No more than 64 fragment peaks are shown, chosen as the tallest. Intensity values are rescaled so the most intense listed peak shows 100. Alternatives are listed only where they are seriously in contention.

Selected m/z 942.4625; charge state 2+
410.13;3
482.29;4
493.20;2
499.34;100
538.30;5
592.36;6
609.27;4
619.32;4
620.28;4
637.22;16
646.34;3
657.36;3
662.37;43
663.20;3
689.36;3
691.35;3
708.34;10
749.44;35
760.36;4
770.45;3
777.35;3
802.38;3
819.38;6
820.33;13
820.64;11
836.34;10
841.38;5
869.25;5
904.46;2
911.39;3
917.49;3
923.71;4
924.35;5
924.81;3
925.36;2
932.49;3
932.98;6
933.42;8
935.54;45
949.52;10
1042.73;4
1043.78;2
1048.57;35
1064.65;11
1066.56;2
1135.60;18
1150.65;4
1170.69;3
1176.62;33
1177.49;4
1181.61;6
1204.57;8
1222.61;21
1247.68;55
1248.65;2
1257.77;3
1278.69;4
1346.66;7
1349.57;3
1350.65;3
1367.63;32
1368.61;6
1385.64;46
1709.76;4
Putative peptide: FFDQVAQLDASYPGGLR (99%)
Chemical formula: C86H126N22O26; Calculated monoisotopic mass: 1882.9214 Da; Protein match: UTP-monosaccharide-1-phosphate uridylyltransferase (AB1Y20_004772, A0AB34IZT6); Organism: Prymnesium parvum
Interpreted peaks:
499.34,y5
1247.68,y12
1385.64,b12
935.54,y9
662.37,y6
1048.57,y10
749.44,y7
1176.62,y11
1367.63,b12-H2O
1222.61,b11
1135.60,b10
637.22,b5
820.33,y8
1064.65,b9
836.34,b7
949.52,b8
708.34,b6
1204.57,b11-H2O
1346.66,y13
819.38,b7-NH3
538.30,b4
609.27,a5
620.28,b5-NH3
482.29,y5-NH3
619.32,b5-H2O
1709.76,b16
1177.49,y11 isotope
663.20,y6 isotope
932.49,b8-NH3
917.49,y9-H2O
691.35,b6-NH3
802.38,y8-H2O
410.13,b3
1248.65,y12 isotope

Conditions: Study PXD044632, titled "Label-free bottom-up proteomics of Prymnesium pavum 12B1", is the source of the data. Taxonomy: Prymnesium parvum. Conditions of this sample: strain: 12B1; material: lyophilized cell pellet; extract: tryptic peptides (urea/SDS lysate). Cleaved with trypsin. MS2 spectra: CID, acquired on Orbitrap Fusion. Fragment masses are of low resolution, good to about 0.5 m/z.